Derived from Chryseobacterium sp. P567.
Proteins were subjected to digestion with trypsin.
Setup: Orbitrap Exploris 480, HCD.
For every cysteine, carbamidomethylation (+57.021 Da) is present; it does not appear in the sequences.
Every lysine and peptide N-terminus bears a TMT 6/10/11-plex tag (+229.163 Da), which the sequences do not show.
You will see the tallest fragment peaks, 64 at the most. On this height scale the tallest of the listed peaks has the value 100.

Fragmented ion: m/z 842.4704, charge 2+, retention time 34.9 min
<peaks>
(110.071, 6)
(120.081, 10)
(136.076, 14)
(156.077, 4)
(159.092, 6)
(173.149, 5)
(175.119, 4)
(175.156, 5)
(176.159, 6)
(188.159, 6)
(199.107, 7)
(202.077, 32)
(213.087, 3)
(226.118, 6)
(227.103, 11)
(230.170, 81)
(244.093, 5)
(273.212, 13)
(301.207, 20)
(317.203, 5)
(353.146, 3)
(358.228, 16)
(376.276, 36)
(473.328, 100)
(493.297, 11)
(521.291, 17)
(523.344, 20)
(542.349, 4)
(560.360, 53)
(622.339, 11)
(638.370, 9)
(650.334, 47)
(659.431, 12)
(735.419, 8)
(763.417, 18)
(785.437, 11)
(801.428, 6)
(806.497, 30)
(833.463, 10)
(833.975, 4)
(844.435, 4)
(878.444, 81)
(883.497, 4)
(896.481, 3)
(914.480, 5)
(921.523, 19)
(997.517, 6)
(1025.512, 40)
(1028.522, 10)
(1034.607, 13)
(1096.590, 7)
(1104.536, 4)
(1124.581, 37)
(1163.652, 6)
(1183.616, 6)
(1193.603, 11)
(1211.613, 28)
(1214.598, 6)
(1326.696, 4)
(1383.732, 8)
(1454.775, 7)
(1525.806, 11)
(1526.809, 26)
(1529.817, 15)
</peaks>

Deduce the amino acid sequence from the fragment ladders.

Precursor (2+) at m/z 842.4704: neutral mass 1682.926 Da.

y series read C-terminus first; origin at water plus a proton (19.018):
y1 376.276: +357.258 = K(+229.16)
y2 473.328: +97.052 = P
y3 560.360: +87.032 = S
y4 659.431: +99.071 = V
y5 806.497: +147.066 = F
y6 921.523: +115.026 = D
y7 1034.607: +113.084 = L/I
y8 1163.652: +129.045 = E
y10 1383.732: +220.080 = a gap, perhaps G + Y
Remaining mass between the last y ion and MH+: 300.20 = A with the terminal +229.16

From a start of one proton (1.007), the b ions read from the N-terminal end:
b1 301.207: +300.200 = A with the terminal +229.16
b2 358.228: +57.021 = G
b3 521.291: +163.063 = Y
b4 650.334: +129.043 = E
b5 763.417: +113.083 = L/I
b6 878.444: +115.027 = D
b7 1025.512: +147.068 = F
b8 1124.581: +99.069 = V
b9 1211.613: +87.032 = S
Last b ion to whole peptide (MH+, less water): 454.31 = a gap, perhaps K(+229.16) + P

The match is AGYEIDFVSPK (calculated mass 1682.929 Da). The steps do not tell L from I, so the letters chosen there are not shown by the ladders.

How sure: very strong, 99%
Peak annotations: 120.081 -> imm F, 136.076 -> imm Y, 230.170 -> whole tag, 273.212 -> a1+, 301.207 -> b1+, 358.228 -> b2+, 376.276 -> y1+, 473.328 -> y2+, 493.297 -> a3+, 521.291 -> b3+, 542.349 -> y3-H2O+, 560.360 -> y3+, 622.339 -> a4+, 650.334 -> b4+, 659.431 -> y4+, 735.419 -> a5+, 763.417 -> b5+, 806.497 -> y5+, 833.463 -> p-H2O++, 878.444 -> b6+, 921.523 -> y6+, 997.517 -> a7+, 1025.512 -> b7+, 1034.607 -> y7+, 1096.590 -> a8+, 1124.581 -> b8+, 1163.652 -> y8+, 1183.616 -> a9+, 1193.603 -> b9-H2O+, 1211.613 -> b9+, 1383.732 -> y10+